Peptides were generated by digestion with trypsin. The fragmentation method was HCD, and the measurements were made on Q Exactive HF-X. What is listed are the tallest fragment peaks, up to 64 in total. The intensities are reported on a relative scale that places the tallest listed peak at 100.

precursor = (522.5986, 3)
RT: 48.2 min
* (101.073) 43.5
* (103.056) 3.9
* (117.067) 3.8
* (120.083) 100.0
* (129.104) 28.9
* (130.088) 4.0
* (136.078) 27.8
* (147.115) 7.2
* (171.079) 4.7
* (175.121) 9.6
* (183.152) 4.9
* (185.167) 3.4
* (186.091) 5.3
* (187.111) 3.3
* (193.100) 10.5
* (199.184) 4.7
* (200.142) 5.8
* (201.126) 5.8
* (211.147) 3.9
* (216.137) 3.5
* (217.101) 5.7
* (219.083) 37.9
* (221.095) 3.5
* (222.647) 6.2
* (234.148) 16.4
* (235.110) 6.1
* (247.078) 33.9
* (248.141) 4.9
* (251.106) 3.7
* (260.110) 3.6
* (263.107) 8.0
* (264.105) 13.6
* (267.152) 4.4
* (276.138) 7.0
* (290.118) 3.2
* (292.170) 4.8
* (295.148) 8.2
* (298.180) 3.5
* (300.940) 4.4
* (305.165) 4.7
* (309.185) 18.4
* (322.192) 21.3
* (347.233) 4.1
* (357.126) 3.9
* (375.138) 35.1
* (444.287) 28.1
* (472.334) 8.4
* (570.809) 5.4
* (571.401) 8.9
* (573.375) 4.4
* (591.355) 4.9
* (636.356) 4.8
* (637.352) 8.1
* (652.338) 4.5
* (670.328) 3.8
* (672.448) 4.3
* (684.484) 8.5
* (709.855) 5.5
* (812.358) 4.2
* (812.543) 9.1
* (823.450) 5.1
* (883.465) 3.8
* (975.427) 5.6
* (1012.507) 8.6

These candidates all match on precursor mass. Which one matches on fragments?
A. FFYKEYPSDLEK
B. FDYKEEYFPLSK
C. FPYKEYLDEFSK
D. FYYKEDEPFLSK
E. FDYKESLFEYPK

Best fit: B
Count of matched b and y ions: 3 for A, 14 for B, 3 for C, 6 for D and 7 for E.

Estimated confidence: very strong, 99%
Matched peaks: 120.083: imm F, 129.104: y1-H2O, 130.088: y1-NH3, 136.078: imm Y, 147.115: y1, 216.137: y2-H2O, 222.647: y4^2+, 234.148: y2, 235.110: a2, 263.107: b2, 298.180: int. PLS, 347.233: y3, 444.287: y4, 570.809: y9^2+, 591.355: y5, 652.338: y10^2+, 709.855: y11^2+, 812.358: b6, 883.465: y7, 975.427: b7, 1012.507: y8